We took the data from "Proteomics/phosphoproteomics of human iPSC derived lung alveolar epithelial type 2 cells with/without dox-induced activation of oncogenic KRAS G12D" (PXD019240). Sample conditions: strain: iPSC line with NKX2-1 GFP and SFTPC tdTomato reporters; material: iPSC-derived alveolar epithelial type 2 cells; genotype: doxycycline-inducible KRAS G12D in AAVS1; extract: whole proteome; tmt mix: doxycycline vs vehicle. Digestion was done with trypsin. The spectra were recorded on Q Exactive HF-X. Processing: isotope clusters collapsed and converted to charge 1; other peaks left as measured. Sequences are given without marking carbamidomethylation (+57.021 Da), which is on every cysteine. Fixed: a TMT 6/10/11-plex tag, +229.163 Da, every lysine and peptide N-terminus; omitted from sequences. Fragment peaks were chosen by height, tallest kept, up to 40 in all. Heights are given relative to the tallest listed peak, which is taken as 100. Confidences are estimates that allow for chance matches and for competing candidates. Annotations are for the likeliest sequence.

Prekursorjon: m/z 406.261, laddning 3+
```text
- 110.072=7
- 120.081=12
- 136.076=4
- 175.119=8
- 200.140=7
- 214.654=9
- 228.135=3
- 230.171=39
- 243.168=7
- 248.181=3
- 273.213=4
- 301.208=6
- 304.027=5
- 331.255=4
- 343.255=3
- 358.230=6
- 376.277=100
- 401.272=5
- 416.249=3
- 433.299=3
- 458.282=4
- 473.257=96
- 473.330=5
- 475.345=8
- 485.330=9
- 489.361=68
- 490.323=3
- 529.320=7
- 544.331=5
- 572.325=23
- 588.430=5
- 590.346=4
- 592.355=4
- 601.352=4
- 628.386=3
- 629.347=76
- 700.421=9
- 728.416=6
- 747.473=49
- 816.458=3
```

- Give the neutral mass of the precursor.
  1215.761 Da, the result of (m/z minus 1.00728) times 3.

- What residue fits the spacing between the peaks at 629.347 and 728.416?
  Measured gap 99.069 versus residue mass 99.068: a match to valine (V).

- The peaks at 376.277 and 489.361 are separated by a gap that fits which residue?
  They sit 113.084 apart, and that matches leucine or isoleucine (L/I) (residue mass 113.084).

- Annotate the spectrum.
  cleaved tag (230.171); a(1) (273.213); b(1) (301.208); b(2) (358.230); y(1) (376.277); b(3) (473.257); y(2) (489.361); a(4) (544.331); b(4) (572.325); y(3) (588.430); a(5) (601.352); b(5) (629.347); a(6) (700.421); b(6) (728.416)

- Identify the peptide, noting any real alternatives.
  {"AGDVGVLK": 0.99}

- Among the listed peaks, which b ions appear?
  b1, b2, b3, b4, b5 and b6.

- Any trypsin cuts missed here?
  No missed sites.

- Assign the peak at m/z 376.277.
  That's y(1) at m/z 376.277, in other words the last residue (K), charge 1+.

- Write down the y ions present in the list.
  y1, y2 and y3.